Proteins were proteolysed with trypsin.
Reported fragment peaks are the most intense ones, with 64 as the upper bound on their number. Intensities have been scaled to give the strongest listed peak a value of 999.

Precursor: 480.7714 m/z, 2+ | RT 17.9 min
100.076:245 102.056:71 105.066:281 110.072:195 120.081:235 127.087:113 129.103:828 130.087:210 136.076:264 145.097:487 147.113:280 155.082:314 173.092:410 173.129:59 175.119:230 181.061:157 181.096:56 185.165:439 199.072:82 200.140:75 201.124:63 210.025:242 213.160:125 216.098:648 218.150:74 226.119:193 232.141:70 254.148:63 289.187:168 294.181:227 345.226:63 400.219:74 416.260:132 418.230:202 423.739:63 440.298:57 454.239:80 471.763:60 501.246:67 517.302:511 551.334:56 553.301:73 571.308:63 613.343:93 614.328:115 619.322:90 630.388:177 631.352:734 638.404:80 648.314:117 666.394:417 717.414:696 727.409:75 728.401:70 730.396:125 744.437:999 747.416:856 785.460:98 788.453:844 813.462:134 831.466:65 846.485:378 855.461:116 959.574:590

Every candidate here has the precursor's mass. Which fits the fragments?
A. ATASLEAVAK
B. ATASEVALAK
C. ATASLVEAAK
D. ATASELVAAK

Choose C, ATASLVEAAK. Count the b and y ions that match: 7 for A, 6 for B, 9 for C and 7 for D.

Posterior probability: 99%
Ions assigned: y1 = 147.113 | y2 = 218.150 | y3 = 289.187 | y4 = 418.230 | y5 = 517.302 | y6 = 630.388 | y7 = 717.414 | y8 = 788.453 | b2 = 173.092 | y1-H2O = 129.103 | y1-NH3 = 130.087 | y2-H2O = 200.140 | y2-NH3 = 201.124 | y4-H2O = 400.219 | b2-H2O = 155.082 | b3-H2O = 226.119 | a2 = 145.097 | prec-H2O++ = 471.763 | imm(E) = 102.056